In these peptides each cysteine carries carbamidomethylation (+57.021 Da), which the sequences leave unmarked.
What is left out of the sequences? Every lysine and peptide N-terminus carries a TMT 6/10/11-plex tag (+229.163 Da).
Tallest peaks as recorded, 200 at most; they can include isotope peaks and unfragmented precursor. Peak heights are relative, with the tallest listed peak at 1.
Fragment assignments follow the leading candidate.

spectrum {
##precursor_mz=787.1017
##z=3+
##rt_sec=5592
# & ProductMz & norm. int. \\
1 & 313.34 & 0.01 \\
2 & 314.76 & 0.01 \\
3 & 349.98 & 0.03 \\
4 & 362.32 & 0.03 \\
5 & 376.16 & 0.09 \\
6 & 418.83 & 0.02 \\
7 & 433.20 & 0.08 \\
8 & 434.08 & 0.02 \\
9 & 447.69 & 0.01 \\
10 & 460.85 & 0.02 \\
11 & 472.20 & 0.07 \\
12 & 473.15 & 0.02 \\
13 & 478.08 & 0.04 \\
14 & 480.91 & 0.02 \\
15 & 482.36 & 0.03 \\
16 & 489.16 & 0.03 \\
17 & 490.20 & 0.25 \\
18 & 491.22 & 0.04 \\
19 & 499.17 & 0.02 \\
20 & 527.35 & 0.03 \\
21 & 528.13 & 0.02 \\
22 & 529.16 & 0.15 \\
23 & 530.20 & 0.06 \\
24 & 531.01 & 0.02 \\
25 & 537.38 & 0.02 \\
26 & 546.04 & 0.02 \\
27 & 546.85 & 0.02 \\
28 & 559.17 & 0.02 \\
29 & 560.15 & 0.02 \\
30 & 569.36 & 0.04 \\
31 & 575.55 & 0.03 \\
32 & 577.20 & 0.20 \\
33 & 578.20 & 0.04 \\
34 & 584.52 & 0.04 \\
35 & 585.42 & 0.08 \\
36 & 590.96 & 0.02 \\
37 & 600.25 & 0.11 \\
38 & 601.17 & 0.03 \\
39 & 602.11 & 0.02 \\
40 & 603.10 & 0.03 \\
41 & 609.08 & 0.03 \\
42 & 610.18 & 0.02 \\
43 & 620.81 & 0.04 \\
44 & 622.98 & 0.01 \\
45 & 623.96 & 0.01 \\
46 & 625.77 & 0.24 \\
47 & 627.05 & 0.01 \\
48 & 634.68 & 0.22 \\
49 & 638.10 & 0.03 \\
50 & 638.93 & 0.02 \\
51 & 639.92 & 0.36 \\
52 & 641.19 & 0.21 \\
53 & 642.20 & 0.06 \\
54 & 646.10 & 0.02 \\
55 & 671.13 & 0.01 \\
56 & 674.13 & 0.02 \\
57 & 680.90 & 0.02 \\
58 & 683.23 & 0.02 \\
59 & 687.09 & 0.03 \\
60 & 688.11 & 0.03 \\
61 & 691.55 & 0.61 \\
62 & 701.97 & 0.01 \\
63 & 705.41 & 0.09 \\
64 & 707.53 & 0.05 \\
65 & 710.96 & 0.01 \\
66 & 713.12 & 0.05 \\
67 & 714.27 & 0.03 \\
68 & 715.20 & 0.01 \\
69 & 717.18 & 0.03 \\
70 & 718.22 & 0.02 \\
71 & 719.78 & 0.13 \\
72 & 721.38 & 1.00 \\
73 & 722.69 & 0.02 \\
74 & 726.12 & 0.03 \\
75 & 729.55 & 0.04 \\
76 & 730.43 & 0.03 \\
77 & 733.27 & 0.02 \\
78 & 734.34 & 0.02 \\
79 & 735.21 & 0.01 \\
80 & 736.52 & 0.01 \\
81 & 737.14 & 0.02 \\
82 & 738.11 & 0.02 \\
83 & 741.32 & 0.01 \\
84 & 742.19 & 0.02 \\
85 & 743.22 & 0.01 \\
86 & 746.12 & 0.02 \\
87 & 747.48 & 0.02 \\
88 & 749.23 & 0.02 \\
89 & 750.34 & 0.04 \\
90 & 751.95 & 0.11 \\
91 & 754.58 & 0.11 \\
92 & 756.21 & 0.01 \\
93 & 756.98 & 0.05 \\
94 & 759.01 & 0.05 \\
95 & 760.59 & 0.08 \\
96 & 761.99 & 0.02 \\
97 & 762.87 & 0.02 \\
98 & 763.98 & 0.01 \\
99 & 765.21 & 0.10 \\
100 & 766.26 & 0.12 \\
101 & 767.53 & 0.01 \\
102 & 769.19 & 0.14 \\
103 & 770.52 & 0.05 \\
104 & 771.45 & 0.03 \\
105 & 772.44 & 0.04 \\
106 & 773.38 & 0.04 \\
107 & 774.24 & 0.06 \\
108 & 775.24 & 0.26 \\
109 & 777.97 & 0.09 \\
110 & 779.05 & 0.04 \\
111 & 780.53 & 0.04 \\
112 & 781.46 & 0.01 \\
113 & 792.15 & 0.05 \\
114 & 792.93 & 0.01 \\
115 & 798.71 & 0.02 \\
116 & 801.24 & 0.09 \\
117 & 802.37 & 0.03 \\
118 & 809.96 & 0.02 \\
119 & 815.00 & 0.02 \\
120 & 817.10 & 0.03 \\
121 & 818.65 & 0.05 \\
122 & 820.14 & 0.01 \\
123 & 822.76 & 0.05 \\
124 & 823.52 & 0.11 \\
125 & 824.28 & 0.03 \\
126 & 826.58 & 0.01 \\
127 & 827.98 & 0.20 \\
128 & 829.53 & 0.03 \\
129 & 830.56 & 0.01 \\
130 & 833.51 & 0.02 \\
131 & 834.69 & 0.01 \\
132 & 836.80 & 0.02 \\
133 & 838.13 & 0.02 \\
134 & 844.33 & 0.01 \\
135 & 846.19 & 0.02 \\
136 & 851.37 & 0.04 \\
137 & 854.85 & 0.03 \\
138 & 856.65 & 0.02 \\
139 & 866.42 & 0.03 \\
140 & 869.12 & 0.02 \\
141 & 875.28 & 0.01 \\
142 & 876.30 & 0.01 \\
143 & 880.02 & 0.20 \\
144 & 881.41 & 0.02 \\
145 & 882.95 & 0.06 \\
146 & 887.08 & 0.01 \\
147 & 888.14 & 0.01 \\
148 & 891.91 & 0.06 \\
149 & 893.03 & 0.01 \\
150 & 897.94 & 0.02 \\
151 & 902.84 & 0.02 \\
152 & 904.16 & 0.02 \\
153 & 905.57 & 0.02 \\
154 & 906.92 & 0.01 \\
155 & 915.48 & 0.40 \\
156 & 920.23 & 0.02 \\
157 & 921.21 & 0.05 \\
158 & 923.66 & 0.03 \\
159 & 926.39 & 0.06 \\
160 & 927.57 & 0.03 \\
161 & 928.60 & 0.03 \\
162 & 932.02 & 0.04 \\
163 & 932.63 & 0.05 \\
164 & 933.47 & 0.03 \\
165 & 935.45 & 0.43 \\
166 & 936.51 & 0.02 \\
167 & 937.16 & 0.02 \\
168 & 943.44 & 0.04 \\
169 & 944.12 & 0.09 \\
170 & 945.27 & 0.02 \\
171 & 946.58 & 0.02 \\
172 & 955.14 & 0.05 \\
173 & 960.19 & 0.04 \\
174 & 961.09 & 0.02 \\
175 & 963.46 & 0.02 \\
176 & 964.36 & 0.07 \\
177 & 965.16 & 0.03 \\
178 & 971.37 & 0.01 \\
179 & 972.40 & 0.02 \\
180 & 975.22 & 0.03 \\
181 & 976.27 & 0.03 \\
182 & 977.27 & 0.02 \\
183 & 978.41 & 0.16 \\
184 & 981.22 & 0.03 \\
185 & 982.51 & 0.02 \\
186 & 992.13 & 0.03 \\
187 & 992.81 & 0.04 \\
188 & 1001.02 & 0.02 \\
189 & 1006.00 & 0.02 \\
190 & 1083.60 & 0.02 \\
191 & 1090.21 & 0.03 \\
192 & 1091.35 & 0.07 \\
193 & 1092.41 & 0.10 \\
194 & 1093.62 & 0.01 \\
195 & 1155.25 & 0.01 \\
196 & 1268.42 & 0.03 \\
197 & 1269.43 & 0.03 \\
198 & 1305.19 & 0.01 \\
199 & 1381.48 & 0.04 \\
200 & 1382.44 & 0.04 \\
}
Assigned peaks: 691.55 -> b11 2+, 935.45 -> b16 2+, 775.24 -> y6-NH3 or b13-H2O 2+, 490.20 -> y3, 625.77 -> b10-H2O 2+, 634.68 -> b10 2+, 827.98 -> b14 2+, 577.20 -> y4, 978.41 -> y8, 719.78 -> b12 2+, 705.41 -> y5, 376.16 -> y1, 433.20 -> y2, 491.22 -> y3 isotope, 434.08 -> y2 isotope
Ranking:
1. GVIFATYSSLIGESQSGGK (prob. 90%)
PTMs: only the fixed ones | Chemical formula: C100[13C]8H173N23[15N]2O33 | Matched intensity: 27% | Backbone bonds with an ion: 8 of 18 | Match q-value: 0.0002 | Source protein: Protein strawberry notch homolog 1 (Sbno1, Q689Z5) | Location: 393-411 | Species: Mus musculus | Stretches of unproven order: G1-L10, E13-S14

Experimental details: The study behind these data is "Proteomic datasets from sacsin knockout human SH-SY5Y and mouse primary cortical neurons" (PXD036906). The sample analysed here came from Mus musculus. Protein digestion was performed with trypsin. Precursors were fragmented using CID. MS2 resolution: low (0.5 m/z tolerance).